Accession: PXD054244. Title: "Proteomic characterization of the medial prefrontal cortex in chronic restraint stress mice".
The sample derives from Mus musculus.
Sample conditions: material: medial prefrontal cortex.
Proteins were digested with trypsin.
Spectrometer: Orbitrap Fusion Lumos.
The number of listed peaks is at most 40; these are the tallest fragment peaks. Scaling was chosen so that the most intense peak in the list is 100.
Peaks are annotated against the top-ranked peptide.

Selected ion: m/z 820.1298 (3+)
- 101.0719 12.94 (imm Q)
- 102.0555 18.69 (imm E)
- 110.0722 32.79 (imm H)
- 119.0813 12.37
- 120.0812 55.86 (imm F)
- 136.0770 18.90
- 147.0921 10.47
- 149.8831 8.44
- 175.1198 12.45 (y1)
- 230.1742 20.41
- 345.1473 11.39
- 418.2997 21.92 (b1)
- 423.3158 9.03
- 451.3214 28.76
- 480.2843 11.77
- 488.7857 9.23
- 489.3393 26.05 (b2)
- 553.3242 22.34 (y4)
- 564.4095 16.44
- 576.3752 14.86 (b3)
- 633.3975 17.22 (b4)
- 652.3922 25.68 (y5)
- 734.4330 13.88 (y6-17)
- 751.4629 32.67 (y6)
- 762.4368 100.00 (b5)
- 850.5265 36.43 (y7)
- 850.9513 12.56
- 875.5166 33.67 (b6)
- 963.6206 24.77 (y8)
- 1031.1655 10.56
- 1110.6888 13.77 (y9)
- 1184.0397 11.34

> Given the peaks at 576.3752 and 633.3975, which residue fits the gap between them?
gap=57.0223; residue=glycine (G); residue mass=57.0215

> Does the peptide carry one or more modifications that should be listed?
Yes, it is modified: a TMTpro tag on the N-terminus.

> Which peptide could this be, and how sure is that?
[TMTpro]-LASGEITQDEFLVVVHQIR (0.99)